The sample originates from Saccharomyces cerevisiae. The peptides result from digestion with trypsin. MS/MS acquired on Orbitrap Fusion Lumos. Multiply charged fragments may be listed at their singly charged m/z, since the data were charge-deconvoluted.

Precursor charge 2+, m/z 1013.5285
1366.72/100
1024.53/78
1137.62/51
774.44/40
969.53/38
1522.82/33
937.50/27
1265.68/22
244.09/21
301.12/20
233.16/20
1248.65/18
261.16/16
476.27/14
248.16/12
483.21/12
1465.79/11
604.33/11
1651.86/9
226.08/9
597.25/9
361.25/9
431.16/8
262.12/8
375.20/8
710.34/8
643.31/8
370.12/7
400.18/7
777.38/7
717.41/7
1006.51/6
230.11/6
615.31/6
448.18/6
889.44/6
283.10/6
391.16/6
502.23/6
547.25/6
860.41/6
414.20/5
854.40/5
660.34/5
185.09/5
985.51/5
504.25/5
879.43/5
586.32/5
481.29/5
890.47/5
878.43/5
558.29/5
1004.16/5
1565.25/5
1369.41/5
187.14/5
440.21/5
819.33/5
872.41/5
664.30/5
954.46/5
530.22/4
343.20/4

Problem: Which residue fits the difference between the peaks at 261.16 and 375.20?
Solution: The observed gap, 114.04, agrees with the residue mass of asparagine (N), 114.04.

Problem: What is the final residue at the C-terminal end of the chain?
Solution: The residue is lysine (K).

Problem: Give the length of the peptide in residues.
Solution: 18 residues.

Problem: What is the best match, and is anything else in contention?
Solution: IFNEGVTQLSYGLQDLTK
Certainty: 0.99

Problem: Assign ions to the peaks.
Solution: 1366.72 is y12, 1024.53 is y9, 1137.62 is y10, 774.44 is y7, 1522.82 is y14, 937.50 is y8, 1265.68 is y11, 244.09 is internal-NE, 301.12 is internal-NEG, 233.16 is a2, 1248.65 is y11-NH3, 261.16 is b2, 476.27 is y4, 248.16 is y2, 1465.79 is y13, 604.33 is y5, 1651.86 is y15, 226.08 is internal-NE-H2O, 361.25 is y3, 262.12 is internal-FN, 375.20 is b3, 643.31 is b6-NH3, 400.18 is internal-NEGV, 717.41 is y6, 230.11 is internal-TQ, 448.18 is internal-FNEG, 889.44 is b8, 283.10 is internal-NEG-H2O, 391.16 is internal-FNE, 414.20 is internal-GLQD, 660.34 is b6, 985.51 is b9-NH3, 504.25 is b4, 586.32 is y5-H2O, 872.41 is b8-NH3, 343.20 is internal-TQL

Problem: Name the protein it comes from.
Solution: Sorting nexin-4 (SNX4, P47057), residues 253 to 270.

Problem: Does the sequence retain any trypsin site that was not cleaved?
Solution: No site was missed.